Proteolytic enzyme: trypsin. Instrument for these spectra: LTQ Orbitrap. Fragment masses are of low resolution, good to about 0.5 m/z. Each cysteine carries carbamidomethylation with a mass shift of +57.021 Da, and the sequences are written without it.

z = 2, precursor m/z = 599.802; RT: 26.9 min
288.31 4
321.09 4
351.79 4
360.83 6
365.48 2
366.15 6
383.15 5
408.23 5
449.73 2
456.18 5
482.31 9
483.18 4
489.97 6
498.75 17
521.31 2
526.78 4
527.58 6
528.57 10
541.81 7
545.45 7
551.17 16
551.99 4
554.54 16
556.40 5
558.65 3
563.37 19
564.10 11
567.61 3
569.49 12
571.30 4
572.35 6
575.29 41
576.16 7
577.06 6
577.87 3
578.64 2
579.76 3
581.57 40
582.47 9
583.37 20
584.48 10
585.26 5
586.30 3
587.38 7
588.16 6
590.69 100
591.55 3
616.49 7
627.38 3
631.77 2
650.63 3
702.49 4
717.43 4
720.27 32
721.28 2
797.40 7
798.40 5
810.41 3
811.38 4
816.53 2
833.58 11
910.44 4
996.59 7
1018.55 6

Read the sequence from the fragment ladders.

Precursor record: m/z 599.802 | charge 2+ | neutral mass 1197.589 Da.

y series, C-terminal end first, starting from the mass of water plus a proton (19.018):
y(n) 383.15: +364.13 = an unread stretch
y(n) 482.31: +99.16 = V
y(n) 583.37: +101.06 = T
y(n) 720.27: +136.90 = H
y(n) 833.58: +113.31 = L/I
y(n) 996.59: +163.01 = Y
From the end of the y ladder to the whole peptide (MH+): 202.01 = a gap that could be A + M, or D + S, or T + T

The b series goes from the N-terminus, and its starting value is a proton (1.007):
b(n) 616.49: +615.48 = an unread stretch
b(n) 717.43: +100.94 = T
b(n) 1018.55: +301.12 = a gap that could be D + W
From the last b ion to the whole peptide (MH+ - H2O): 162.04 = an unread stretch

b 1018.55 plus y 383.15 differs from the neutral mass plus two protons by 202.10 = a gap that could be A + M, or D + S, or T + T

The steps fix [gap 202.01]YLHTV[gap 202.10][gap 162.04], where a mass stands for residues that they leave open. Mass does not tell L from I, so L stands for either.

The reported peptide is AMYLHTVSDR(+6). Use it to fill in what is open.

The gap of 202.01 is AM, calculated 202.078.
The gap of 202.10 is SD, calculated 202.059.
The gap of 162.04 is R(+6), calculated 162.121.
The whole peptide comes to 1197.591 Da, against 1197.589 measured.

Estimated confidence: almost certain, 99%
Assigned peaks: 383.15 = y(3) | 482.31 = y(4) | 498.75 = y(8)(2+) | 583.37 = y(5) | 584.48 = y(5)+i | 590.69 = parent-18(2+) | 616.49 = b(5) | 702.49 = y(6)-18 | 717.43 = b(6) | 720.27 = y(6) | 721.28 = y(6)+i | 833.58 = y(7) | 996.59 = y(8) | 1018.55 = b(9)